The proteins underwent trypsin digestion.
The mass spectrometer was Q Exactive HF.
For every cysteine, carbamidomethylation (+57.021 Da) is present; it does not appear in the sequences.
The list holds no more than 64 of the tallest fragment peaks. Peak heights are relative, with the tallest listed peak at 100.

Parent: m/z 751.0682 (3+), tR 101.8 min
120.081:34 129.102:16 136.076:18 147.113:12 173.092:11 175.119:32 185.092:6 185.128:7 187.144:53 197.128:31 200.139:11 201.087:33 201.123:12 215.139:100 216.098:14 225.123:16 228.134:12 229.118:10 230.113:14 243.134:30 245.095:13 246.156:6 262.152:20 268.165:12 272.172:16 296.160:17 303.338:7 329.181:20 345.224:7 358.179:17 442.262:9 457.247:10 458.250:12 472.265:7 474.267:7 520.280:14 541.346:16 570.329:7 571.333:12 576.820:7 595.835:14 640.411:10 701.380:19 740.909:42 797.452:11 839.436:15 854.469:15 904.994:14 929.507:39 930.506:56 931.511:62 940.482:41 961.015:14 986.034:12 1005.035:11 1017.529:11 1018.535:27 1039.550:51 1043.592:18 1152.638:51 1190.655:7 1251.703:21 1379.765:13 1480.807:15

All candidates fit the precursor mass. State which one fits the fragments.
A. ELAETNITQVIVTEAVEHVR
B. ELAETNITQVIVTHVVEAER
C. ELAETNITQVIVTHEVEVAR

Chosen: C (ELAETNITQVIVTHEVEVAR). Matched b and y ions: 16 for A, 16 for B and 19 for C.

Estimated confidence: 0.99
Fragment ions:
173.092,int. AE-CO
175.119,y1
185.128,int. LA
200.139,int. NI-CO
201.087,int. AE
201.123,int. VT
215.139,a2
216.098,int. TN
225.123,b2-H2O
228.134,int. NI
229.118,int. EV
230.113,int. TQ
243.134,b2
246.156,y2
296.160,b3-H2O
329.181,int. TNI
345.224,y3
442.262,int. ITQV
474.267,y4
520.280,y9++
576.820,y10++
740.909,y13++
797.452,y14++
839.436,y7
854.469,y15++
904.994,y16++
940.482,y8
1005.035,y18++
1039.550,y9
1152.638,y10
1251.703,y11
1379.765,y12
1480.807,y13